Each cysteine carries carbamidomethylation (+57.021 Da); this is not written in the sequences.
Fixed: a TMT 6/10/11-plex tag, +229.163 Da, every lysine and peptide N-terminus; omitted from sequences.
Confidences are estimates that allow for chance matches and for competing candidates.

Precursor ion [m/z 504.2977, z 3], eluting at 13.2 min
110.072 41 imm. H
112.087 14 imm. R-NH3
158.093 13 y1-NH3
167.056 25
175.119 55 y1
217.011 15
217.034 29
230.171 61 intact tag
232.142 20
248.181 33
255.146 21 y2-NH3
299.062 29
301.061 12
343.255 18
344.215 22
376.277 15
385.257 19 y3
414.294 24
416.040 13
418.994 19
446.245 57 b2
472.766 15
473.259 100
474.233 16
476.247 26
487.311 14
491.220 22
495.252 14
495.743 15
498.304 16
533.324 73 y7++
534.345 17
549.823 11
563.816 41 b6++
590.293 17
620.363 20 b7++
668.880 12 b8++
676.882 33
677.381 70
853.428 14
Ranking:
1. TDHKGELPR [98%]
Elemental formula: C60[13C]8H113N17[15N]2O19
Bonds covered: 4 of 8
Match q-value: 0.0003
Protein: RWD domain-containing protein 4 (Rwdd4, Q569B7)
Taxon: Rattus norvegicus
Residues the ladder does not order: T1-D2, H3-E6

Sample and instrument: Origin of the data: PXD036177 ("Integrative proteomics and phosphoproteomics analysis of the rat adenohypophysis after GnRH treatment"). The sample under study is from Rattus norvegicus. Recorded for this sample: material: adenohypophysis; multiplexed conditions: negative control and GnRH (gonadorelin) treated. The enzyme used for digestion was trypsin. Acquired on Q Exactive HF with HCD.